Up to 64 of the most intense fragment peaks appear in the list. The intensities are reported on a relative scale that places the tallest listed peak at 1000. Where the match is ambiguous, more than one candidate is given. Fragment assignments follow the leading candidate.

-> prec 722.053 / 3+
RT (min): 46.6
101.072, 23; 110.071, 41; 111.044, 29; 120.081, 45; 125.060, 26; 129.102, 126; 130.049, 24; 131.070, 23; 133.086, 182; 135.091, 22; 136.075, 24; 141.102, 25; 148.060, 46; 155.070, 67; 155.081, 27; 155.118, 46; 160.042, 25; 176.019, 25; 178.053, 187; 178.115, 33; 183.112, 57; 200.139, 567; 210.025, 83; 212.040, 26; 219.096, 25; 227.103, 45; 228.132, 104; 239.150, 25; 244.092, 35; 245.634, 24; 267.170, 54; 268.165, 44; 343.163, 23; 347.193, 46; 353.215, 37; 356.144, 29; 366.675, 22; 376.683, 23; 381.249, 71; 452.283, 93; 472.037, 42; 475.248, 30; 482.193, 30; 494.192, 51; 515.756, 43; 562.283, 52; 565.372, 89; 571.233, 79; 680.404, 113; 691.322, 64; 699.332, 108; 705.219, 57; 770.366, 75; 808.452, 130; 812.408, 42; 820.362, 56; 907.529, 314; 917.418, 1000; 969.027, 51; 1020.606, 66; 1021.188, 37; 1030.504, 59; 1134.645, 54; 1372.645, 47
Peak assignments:
101.072  imm. Q
130.049  y1-H2O
148.060  y1
155.081  int. PG
200.139  a2
219.096  y2
227.103  int. PE
228.132  b2
244.092  int. DQ
268.165  int. IPG
343.163  int. DQV
347.193  y3
356.144  int. PEE
381.249  int. IPGL
452.283  int. PGLLA
475.248  y4
515.756  y9++
562.283  y5
565.372  int. PGLLAI
571.233  int. PEESQ
691.322  y6
699.332  int. PEESQK
770.366  y14-NH3++
820.362  y7
907.529  b9
917.418  y8
969.027  y18++
1030.504  y9
1134.645  b11
1372.645  y12
Candidate: NIPGLLAIDQVLPEESQKAE
Estimated confidence: 0.99
Calculated mass: 2163.1423 Da
Bonds covered: 12 of 19
Observed mass: 2163.137 Da
Stretches of unproven order: N1-I2, P3-I8, Q10-V11

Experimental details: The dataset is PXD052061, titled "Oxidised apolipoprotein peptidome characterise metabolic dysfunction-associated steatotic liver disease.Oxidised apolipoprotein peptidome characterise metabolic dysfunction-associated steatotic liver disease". Species sampled: Homo sapiens. Recorded for this sample: material: serum. A protease was not used on the sample before the peptides were measured. Instrument = Q Exactive.